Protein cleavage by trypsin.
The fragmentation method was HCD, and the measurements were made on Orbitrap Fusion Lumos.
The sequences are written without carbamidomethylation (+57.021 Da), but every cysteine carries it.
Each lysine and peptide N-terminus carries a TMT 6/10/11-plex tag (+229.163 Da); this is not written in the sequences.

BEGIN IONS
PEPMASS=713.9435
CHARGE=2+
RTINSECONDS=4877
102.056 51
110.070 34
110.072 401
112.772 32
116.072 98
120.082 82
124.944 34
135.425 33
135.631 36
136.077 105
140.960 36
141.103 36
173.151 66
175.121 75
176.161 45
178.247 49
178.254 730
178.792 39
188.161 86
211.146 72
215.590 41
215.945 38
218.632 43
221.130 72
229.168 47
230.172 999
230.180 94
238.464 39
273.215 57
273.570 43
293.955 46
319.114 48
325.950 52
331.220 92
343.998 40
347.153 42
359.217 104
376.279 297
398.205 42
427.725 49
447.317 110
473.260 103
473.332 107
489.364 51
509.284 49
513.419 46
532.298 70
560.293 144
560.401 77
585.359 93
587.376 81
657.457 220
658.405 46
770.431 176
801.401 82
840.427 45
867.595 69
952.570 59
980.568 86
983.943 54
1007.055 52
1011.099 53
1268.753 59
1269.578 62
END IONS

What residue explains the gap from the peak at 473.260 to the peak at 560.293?
The gap comes to 87.033. The residue that fits is serine (S), residue mass 87.032.

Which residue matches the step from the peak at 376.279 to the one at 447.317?
Gap 71.038: alanine (A), residue mass 71.037.

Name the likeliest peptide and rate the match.
ENSPLPIAK
ID confidence: near certain

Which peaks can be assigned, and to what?
102.056 -> imm E | 230.172 -> cleaved tag | 331.220 -> a1 | 359.217 -> b1 | 376.279 -> y1 | 447.317 -> y2 | 473.260 -> b2 | 532.298 -> a3 | 560.293 -> b3 | 560.401 -> y3 | 657.457 -> y4 | 770.431 -> b5 | 867.595 -> y6 | 952.570 -> a7 | 980.568 -> b7